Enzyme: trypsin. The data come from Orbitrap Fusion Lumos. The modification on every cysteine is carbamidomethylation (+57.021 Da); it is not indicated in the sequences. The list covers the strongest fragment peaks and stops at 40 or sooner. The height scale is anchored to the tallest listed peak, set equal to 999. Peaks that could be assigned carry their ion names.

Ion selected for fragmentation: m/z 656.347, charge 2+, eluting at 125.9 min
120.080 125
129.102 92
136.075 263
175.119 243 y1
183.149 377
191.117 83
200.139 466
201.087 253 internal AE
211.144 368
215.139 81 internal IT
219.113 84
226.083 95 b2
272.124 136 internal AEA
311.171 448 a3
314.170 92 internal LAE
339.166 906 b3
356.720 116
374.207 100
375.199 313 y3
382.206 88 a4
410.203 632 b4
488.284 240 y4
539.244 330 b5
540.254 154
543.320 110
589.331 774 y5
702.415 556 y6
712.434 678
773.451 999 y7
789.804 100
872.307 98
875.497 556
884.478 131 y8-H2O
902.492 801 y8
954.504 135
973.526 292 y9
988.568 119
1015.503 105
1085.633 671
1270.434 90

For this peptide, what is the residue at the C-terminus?
Residue: arginine (R).

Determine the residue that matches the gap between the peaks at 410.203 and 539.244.
It works out to 129.041, which fits glutamate (E) (residue mass 129.043).

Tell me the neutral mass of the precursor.
By the relation M = (m/z − 1.00728) × 2, M is 1310.679 Da.

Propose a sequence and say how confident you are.
[-17.0265]-QNLAEAITLAER 99%

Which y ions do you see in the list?
y1, y3, y4, y5, y6, y7, y8 and y9.

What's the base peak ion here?
m/z 773.451 represents y7, namely the last 7 residues (AITLAER), charge 1+.